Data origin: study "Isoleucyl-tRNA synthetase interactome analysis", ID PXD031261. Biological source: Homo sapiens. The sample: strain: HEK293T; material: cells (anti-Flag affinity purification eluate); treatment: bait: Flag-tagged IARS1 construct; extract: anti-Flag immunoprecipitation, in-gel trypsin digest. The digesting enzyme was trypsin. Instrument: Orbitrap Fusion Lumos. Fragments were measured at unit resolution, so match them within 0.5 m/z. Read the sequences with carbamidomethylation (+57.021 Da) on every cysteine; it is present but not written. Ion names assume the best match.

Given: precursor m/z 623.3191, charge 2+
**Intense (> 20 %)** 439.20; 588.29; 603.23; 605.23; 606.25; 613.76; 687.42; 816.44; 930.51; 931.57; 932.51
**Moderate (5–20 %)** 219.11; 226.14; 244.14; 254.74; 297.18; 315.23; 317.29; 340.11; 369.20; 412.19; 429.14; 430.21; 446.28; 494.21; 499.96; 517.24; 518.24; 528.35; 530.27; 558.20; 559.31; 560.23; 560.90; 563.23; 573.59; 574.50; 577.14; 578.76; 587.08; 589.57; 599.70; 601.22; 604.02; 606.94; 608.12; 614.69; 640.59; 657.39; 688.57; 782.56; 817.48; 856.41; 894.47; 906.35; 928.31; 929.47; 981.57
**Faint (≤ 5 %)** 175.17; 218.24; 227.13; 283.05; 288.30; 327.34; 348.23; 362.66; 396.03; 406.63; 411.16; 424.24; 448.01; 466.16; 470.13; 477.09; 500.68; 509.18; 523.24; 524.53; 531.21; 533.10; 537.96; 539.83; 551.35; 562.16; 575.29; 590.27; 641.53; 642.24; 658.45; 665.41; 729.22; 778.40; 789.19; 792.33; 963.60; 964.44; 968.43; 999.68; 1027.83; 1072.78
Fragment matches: 588.29 = y_6 | 816.44 = y_8 | 687.42 = y_7 | 530.27 = y_10(2+) | 559.31 = b_5 | 517.24 = y_5 | 688.57 = y_7 13C | 817.48 = y_8 13C | 317.29 = y_3 | 297.18 = b_3-H2O | 446.28 = y_4 | 412.19 = b_4-H2O | 315.23 = b_3 | 729.22 = b_7 | 218.24 = y_2
Plausible peptides:
* ADKN(deam)EVAAEVAK (95%)
Formula: C52H88N14O21 | Monoisotopic mass: 1244.6248 Da | Bonds covered: 9 of 11 | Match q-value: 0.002 | Protein match: Methionine--tRNA ligase, cytoplasmic (MARS1, P56192) | Residues: 864-875 | Measured neutral mass: 1244.624 Da | Order not shown by the fragments: A1-D2, A11-K12